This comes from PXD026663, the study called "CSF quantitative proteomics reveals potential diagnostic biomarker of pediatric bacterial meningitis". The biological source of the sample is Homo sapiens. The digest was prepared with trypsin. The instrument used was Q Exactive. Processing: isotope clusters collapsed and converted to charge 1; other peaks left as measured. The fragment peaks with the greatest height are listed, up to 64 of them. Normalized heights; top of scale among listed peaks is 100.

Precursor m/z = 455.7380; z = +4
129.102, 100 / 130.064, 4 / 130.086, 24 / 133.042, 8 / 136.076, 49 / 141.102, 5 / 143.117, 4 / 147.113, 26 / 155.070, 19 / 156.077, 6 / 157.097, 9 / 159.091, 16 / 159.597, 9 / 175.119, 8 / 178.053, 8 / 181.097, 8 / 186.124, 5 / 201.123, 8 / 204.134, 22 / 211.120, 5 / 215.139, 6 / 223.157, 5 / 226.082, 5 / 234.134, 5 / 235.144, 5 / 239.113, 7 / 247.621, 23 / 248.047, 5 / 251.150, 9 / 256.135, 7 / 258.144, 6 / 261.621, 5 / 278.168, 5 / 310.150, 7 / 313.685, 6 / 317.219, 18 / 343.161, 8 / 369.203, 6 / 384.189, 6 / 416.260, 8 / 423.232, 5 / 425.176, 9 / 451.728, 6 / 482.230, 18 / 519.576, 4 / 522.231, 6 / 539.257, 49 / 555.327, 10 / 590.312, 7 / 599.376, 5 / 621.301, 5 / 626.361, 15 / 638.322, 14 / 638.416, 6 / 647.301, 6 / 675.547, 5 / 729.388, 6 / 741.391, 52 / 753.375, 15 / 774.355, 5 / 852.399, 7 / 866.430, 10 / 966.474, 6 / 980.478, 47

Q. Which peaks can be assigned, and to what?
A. 147.113 (y1), 204.134 (y2), 317.219 (y3), 555.327 (y5), 278.168 (y5^2), 626.361 (y6), 313.685 (y6^2), 741.391 (y7), 539.257 (b5), 638.322 (b6), 369.203 (b7^2), 866.430 (b8), 980.478 (b9), 129.102 (y1-H2O), 130.086 (y1-NH3), 186.124 (y2-H2O), 384.189 (b4-H2O), 522.231 (b5-NH3), 261.621 (b5-NH3^2), 621.301 (b6-NH3), 482.230 (b9-NH3^2), 211.120 (int(TH-CO)), 223.157 (int(HI-CO)), 239.113 (int(TH)), 251.150 (int(HI)), 310.150 (int(ATH)), 343.161 (int(VEN)), 423.232 (int(ATHI)), 425.176 (int(DATH))

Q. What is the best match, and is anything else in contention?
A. KDGTHVVENVDATHIGK
Confidence in the match: almost certain, 99%

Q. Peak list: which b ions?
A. b5, b6, b7, b8 and b9.

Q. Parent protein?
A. Coagulation factor XIII A chain (F13A1, P00488), residues 447 to 463.

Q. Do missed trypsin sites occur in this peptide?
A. 1, located after K1.